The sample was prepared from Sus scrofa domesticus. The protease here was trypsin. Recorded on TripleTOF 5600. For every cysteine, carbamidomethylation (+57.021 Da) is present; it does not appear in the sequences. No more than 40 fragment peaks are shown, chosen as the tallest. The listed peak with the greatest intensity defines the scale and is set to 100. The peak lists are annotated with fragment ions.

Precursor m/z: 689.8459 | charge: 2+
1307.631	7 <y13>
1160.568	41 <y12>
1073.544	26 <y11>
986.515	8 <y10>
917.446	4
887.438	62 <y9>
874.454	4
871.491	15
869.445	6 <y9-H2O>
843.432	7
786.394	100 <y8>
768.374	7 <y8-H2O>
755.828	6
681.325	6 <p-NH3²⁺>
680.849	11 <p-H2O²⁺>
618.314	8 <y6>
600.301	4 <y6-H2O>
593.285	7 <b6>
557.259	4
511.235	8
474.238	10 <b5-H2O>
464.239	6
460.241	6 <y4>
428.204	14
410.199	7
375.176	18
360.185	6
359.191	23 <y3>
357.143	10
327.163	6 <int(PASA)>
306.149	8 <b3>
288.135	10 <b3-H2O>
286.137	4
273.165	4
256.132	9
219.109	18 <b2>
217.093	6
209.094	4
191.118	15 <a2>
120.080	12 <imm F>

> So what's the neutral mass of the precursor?
That works out to 1377.677 Da: (m/z − 1.00728) × 2.

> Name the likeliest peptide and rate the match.
AFSSVTPASATPDK [secure]

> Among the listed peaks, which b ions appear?
b2, b3 and b6.

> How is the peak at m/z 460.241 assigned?
The identity of the m/z 460.241 peak is y4: the last 4 residues (TPDK), charge 1+.

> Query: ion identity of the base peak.
The ion y8 accounts for m/z 786.394: the last 8 residues (PASATPDK), charge 1+.

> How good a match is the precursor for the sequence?
Calculated m/z 689.8461 implies an error of -0.3 ppm.